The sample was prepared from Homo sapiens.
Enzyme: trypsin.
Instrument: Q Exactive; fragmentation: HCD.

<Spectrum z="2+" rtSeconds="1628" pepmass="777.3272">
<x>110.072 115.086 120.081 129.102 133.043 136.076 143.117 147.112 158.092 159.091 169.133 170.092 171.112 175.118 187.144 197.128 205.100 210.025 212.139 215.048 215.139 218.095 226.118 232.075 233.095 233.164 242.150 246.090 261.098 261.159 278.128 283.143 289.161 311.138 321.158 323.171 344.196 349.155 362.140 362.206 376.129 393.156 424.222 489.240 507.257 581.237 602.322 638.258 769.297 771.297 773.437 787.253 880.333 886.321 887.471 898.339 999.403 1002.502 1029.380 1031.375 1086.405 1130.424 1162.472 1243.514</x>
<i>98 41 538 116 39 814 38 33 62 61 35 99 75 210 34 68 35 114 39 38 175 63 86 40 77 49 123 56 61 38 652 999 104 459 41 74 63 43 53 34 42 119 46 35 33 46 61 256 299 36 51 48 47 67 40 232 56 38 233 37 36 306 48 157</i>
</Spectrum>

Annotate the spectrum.
y1 (175.118); y2 (278.128); y3 (393.156); y5 (581.237); y6 (638.258); y7 (769.297); y8 (898.339); y9 (1029.380); y10 (1130.424); y11 (1243.514); b2 (311.138); b3 (424.222); y1-NH3 (158.092); y2-NH3 (261.098); y3-NH3 (376.129); y8-H2O (880.333); b4-H2O (507.257); a2 (283.143); internal-LT-CO (187.144); internal-LT-H2O (197.128); internal-TM-CO (205.100); internal-LT (215.139); internal-TM (233.095); internal-FL-CO (233.164); internal-FL (261.159); internal-FLT-H2O (344.196); internal-TME (362.140); internal-FLT (362.206); Imm-F (120.081); Imm-Y (136.076)

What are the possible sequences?
#1 YFLTMEMGSTDCR, 99%

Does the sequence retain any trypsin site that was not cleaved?
Missed cleavages: none.

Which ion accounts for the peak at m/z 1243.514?
m/z 1243.514, ion y11, the last 11 residues (LTMEMGSTDCR), charge 1+.

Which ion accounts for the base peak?
The ion observed at m/z 283.143 is a2. It represents the first 2 residues (YF), charge 1+, minus CO.